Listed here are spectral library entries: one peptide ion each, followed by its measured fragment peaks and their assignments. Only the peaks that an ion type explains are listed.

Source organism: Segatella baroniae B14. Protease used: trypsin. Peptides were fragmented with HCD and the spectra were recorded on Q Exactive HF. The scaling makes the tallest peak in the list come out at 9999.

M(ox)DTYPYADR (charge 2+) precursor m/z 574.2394
88.040|2340 immonium D
136.076|1059 immonium Y
175.119|4082 y(1)+
199.071|1450 b(2)-CH4SO+
245.058|472 b(2)-H2O+
263.070|3972 b(2)+
300.118|578 b(3)-CH4SO+
311.153|1041 y(5)++
346.107|1858 b(3)-H2O+
361.182|539 y(3)+
364.118|1701 b(3)+
524.246|960 y(4)+
604.273|503 y(5)-NH3+
621.299|9999 y(5)+
784.363|2724 y(6)+
867.396|354 y(7)-H2O+
885.410|1933 y(7)+
1000.434|618 y(8)+
Probability correct: 99%

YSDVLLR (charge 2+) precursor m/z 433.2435
72.082|613 immonium V
86.097|1557 immonium L/I
136.076|9999 immonium Y
158.093|218 y(1)-NH3+
175.119|1445 y(1)+
187.108|289 int(DV-CO)
199.181|226 int(LL-CO)
215.103|131 int(DV)
223.108|2005 a(2)+
227.176|126 int(LL)
233.092|132 b(2)-H2O+
251.103|529 b(2)+
271.177|365 y(2)-NH3+
288.204|437 y(2)+
302.136|284 int(SDV)
328.188|185 int(DVL)
348.118|227 b(3)-H2O+
366.130|286 b(3)+
384.261|169 y(3)-NH3+
401.288|1079 y(3)+
415.219|109 int(SDVL)
500.357|1677 y(4)+
615.384|2270 y(5)+
684.405|156 y(6)-H2O+
702.416|2292 y(6)+
Probability correct: 99%

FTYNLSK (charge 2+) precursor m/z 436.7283
84.081|662 immonium K-NH3
86.097|9999 immonium L/I
87.056|851 immonium N
120.081|2379 immonium F
129.102|1132 y(1)-H2O+
130.086|612 y(1)-NH3+
136.076|290 immonium Y
147.113|1611 y(1)+
216.134|505 y(2)-H2O+
221.129|280 a(2)+
234.145|1648 y(2)+
428.211|186 precursor-NH3++
624.329|215 y(5)+
Probability correct: 95%

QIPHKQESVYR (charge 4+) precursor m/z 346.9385
101.071|495 a(1)+
102.055|645 immonium E
110.072|1808 immonium H
136.076|1867 immonium Y
158.092|595 y(1)-NH3+
175.119|4406 y(1)+
207.124|665 int(PH-CO)
224.138|388 b(2)-H2O+
225.122|499 b(2)-NH3+
235.119|1865 int(PH)
266.160|490 int(HK)
321.156|1280 y(2)-NH3+
338.182|9999 y(2)+
349.517|374 y(8)+++
381.870|1156 y(9)+++
437.253|2142 y(3)+
455.238|630 y(7)++
466.236|445 b(8)-NH3++
515.261|517 y(8)-NH3++
523.773|1695 y(8)++
524.282|2386 y(4)+
572.306|781 y(9)++
653.327|827 y(5)+
707.344|446 int(PHKQES)
764.362|532 y(6)-NH3+
781.384|1190 y(6)+
909.473|749 y(7)+
Probability correct: 99%

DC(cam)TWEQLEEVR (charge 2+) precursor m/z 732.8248
159.092|1051 immonium W
175.119|2852 y(1)+
274.187|2382 y(2)+
276.064|2777 b(2)+
359.099|1367 b(3)-H2O+
377.112|2035 b(3)+
403.232|2026 y(3)+
532.271|2887 y(4)+
545.181|1035 b(4)-H2O+
645.355|3242 y(5)+
755.405|925 y(6)-H2O+
756.393|1639 y(6)-NH3+
773.415|5184 y(6)+
884.454|1371 y(7)-H2O+
902.456|9999 y(7)+
1088.533|7114 y(8)+
1189.579|5789 y(9)+
Probability correct: 99%